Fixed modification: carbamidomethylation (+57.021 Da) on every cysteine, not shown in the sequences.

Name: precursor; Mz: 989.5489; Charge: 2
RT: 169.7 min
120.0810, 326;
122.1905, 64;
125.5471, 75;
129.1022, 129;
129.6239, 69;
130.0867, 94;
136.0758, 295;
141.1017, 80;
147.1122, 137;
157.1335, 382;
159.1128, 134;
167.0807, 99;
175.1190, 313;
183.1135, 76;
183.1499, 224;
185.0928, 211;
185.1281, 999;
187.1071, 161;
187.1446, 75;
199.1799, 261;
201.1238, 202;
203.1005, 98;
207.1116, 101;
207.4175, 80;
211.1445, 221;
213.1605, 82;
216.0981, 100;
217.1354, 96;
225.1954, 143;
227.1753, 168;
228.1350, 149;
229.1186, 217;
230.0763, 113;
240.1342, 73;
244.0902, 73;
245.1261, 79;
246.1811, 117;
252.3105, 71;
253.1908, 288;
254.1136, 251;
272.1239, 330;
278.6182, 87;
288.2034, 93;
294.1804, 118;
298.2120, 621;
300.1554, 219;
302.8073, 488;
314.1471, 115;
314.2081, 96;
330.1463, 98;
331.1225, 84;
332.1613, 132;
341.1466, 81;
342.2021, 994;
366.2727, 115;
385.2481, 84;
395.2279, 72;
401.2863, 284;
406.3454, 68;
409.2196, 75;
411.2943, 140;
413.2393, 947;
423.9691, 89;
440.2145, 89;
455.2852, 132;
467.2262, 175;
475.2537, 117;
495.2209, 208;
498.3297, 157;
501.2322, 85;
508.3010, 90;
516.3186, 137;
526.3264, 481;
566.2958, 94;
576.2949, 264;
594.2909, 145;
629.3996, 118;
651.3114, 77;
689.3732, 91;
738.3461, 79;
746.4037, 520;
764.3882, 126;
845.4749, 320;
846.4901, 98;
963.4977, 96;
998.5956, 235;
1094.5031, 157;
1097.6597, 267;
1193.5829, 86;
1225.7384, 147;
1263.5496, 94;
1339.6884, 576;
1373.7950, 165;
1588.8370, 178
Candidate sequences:
1) IAILDIPSFYVGLTNDVK, 99%
Formula: C93H148N20O27 | Calculated monoisotopic mass: 1977.0823 Da | Mass error: +0.5 ppm | Share of listed intensity explained: 49% | Bonds covered: 12 of 17 | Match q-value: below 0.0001 | Organism: Proteus mirabilis | Stretches of unproven order: I1-A2, P7-Y10, N15-D16
Ions assigned: 120.0810 = F immonium, 129.1022 = y(1)-H2O, 130.0867 = y(1)-NH3, 136.0758 = Y immonium, 147.1122 = y(1), 157.1335 = a(2), 185.1281 = b(2), 246.1811 = y(2), 298.2120 = b(3), 314.1471 = int. PSF-H2O, 331.1225 = int. TND, 332.1613 = int. PSF, 342.2021 = int. ILD, 411.2943 = b(4), 413.2393 = int. AILD, 455.2852 = int. ILDI, 467.2262 = int. FYVG, 475.2537 = y(4), 495.2209 = int. PSFY, 498.3297 = a(5), 526.3264 = b(5), 576.2949 = y(5), 594.2909 = int. PSFYV, 651.3114 = int. PSFYVG, 689.3732 = y(6), 746.4037 = y(7), 845.4749 = y(8), 1339.6884 = y(12)

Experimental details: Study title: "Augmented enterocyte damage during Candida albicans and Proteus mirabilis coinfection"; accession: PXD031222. The study covers Candida albicans and Proteus mirabilis HI4320. The sample: strain: HI4320; medium: KBM cell culture medium; treatment: none (unconditioned medium); time: 5 h. Digested with trypsin. The spectra were recorded on Q Exactive HF.